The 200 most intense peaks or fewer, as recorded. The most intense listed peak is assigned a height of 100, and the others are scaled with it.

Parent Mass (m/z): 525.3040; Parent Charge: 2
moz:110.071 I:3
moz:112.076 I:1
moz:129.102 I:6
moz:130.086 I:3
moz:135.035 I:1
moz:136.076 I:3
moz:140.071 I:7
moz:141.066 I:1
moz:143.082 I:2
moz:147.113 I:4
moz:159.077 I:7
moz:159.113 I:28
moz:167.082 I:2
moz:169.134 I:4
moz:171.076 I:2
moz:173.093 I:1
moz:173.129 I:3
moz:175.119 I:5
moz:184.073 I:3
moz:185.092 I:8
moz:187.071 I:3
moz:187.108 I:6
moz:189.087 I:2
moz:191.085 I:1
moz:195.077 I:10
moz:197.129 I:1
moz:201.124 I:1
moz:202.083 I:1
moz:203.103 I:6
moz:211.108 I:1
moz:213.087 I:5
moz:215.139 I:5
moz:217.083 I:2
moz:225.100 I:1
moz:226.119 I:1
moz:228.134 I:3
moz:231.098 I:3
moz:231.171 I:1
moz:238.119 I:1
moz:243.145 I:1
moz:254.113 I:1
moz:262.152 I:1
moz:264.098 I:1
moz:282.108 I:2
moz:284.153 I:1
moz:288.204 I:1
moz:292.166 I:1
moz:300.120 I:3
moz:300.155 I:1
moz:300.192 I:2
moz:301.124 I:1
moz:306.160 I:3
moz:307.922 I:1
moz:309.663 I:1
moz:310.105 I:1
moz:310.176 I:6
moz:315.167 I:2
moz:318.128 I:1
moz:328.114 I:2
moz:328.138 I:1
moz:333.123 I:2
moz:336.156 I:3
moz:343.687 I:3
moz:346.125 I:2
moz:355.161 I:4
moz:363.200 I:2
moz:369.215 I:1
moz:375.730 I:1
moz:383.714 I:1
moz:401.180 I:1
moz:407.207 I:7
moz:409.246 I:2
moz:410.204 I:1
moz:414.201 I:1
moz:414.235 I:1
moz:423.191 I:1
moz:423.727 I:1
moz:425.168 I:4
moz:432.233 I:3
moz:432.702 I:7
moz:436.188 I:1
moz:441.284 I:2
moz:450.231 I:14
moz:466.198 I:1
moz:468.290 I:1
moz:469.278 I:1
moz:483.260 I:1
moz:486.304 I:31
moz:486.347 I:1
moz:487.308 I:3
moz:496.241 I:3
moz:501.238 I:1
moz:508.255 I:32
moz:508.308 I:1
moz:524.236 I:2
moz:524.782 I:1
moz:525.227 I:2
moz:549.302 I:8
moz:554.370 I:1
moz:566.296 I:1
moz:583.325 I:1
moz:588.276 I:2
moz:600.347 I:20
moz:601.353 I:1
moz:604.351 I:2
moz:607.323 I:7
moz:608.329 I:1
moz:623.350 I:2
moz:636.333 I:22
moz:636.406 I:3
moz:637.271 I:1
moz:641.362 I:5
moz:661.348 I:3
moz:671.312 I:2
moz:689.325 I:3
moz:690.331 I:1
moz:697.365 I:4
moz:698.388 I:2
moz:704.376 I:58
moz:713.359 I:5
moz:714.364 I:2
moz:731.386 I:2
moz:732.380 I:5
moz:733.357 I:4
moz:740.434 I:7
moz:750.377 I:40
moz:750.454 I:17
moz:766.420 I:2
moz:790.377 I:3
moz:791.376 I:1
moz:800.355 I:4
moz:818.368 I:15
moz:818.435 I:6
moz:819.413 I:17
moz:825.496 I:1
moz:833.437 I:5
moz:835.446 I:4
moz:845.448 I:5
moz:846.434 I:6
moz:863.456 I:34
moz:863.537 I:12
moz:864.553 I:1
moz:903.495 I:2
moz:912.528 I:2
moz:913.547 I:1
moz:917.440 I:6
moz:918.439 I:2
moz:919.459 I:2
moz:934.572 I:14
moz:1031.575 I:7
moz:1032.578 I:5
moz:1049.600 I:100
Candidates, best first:
  DAINKVVYK	0.90
PTMs: none
Error: +1.7 ppm
Share of listed intensity explained: 25%
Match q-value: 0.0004
From protein: Collagen alpha-3(VI) chain (COL6A3, P12111)
Location: 1704-1712
Organism: Homo sapiens
Neutral mass: 1048.593 Da
Residues the ladder does not order: none
Marked peaks: p at 1049.600; y6 at 750.454; y8 at 934.572; y7 at 863.537; a2 at 159.077; b7 at 740.434; y2 at 310.176; y1-H2O at 129.102; b6 at 641.362; y1 at 147.113; y1-NH3 at 130.086; imm. Y at 136.076; b2 at 187.071; y5 at 636.406; y3 at 409.246; b8 at 903.495; b6-H2O at 623.350; y2-H2O at 292.166; b3 at 300.155; y6²⁺ at 375.730; b4 at 414.201; y4 at 508.308
Probable co-eluting peptide: SVINSVSTSR (2+, m/z 525.28): y1 at 175.119; b2 at 187.108; y2 at 262.152; b3 at 300.192; y3 at 363.200; b4 at 414.235; y4 at 450.231; y5 at 549.302; y6 at 636.333; y7 at 750.377; y8 at 863.456

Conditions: Sample species: Homo sapiens. There was no protease digestion in this experiment. Which instrument? Orbitrap Ascend.